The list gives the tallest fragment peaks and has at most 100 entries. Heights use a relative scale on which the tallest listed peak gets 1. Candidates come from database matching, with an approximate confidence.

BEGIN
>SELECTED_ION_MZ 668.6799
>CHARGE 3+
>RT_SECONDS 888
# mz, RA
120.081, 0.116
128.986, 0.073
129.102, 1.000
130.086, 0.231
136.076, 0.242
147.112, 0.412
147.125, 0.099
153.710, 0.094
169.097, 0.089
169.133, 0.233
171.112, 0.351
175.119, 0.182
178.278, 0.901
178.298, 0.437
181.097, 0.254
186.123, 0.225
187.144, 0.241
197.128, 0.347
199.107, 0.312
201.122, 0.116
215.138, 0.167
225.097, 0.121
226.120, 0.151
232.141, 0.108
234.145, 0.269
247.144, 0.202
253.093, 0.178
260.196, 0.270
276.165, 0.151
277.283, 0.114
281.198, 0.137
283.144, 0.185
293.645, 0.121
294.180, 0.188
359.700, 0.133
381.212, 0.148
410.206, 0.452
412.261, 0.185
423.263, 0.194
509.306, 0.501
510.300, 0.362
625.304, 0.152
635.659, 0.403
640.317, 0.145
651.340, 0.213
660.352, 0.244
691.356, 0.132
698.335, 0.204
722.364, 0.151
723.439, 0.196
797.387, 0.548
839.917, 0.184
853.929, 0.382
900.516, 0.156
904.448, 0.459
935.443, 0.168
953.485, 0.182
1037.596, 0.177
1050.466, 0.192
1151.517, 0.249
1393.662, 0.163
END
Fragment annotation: 147.11 (y1 +K), 234.15 (y2 +S), 510.30 (y4 +YL), 359.70 (y6++ +HA), 935.44 (y8 +GC(cam)), 1050.47 (y9 +D), 1151.52 (y10 +T), 640.32 (y11++ +K), 1393.66 (y12 +N), 797.39 (y14++ +SI), 853.93 (y15++ +I), 904.45 (y16++ +T), 635.66 (y17+++ +P), 197.13 (b2 +VP), 129.10 (y1-H2O), 130.09 (y1-NH3), 169.13 (a2), 136.08 (imm Y)
Peptide call: VPTISINKTDGC(cam)HAYLSK (99%)
Modifications: carbamidomethylation on C12 | Molecular formula: C87H142N24O28S | Intensity explained: 40% | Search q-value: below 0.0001 | Protein: Adenylyl cyclase-associated protein 1 (Cap1, P40124) | Protein positions: 404-421 | Protein's organism: Mus musculus | Precursor neutral mass: 2003.018 Da | Stretches of unproven order: S5-I6, G11-C12, H13-A14, Y15-L16

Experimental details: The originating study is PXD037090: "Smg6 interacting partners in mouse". This sample is of Mus musculus origin. Protease used: trypsin. Spectra were recorded on LTQ Orbitrap Elite using HCD fragmentation.